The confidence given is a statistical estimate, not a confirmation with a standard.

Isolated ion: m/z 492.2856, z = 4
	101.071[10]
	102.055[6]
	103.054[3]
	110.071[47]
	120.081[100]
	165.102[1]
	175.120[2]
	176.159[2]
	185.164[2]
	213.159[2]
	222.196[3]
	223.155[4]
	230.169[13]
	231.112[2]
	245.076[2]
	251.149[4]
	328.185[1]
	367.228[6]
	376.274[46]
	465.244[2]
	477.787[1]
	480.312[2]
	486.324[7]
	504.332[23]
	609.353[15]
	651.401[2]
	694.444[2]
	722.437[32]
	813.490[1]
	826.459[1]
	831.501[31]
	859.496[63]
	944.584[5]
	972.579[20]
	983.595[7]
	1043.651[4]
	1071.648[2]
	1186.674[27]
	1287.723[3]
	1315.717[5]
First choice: (+229.16)-HLELHLVDEFQK(+229.16), confident
Modified residues: a TMT 6/10/11-plex tag on the N-terminus and a TMT 6/10/11-plex tag on K12 | Intensity explained: 96% | Cleavages seen: 11 of 11 | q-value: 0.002 | Source protein: Vacuolar protein sorting-associated protein 35 (NEMVEDRAFT_v1g161846, A7RRD4) | Residues: 47-58
Fragment ions:
	101.071[10] (imm. Q)
	102.055[6] (imm. E)
	103.054[3] (unassigned)
	110.071[47] (imm. H)
	120.081[100] (imm. F)
	165.102[1] (unassigned)
	175.120[2] (unassigned)
	176.159[2] (unassigned)
	185.164[2] (LV-CO internal)
	213.159[2] (LV internal)
	222.196[3] (unassigned)
	223.155[4] (LH-CO internal)
	230.169[13] (whole tag)
	231.112[2] (unassigned)
	245.076[2] (DE internal)
	251.149[4] (LH internal)
	328.185[1] (LVD internal)
	367.228[6] (b1)
	376.274[46] (y1)
	465.244[2] (HLVD internal)
	477.787[1] (b6-H2O²⁺)
	480.312[2] (b2)
	486.324[7] (y2-H2O)
	504.332[23] (y2)
	609.353[15] (b3)
	651.401[2] (y3)
	694.444[2] (a4)
	722.437[32] (b4)
	813.490[1] (unassigned)
	826.459[1] (unassigned)
	831.501[31] (a5)
	859.496[63] (b5)
	944.584[5] (a6)
	972.579[20] (b6)
	983.595[7] (unassigned)
	1043.651[4] (a7)
	1071.648[2] (b7)
	1186.674[27] (b8)
	1287.723[3] (a9)
	1315.717[5] (b9)

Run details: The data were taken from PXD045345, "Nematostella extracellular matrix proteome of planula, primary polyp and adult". The material is from Nematostella vectensis. Experimental condition: material: decellularized mesoglea (extracellular matrix). Protease used: trypsin. Which instrument? Q Exactive.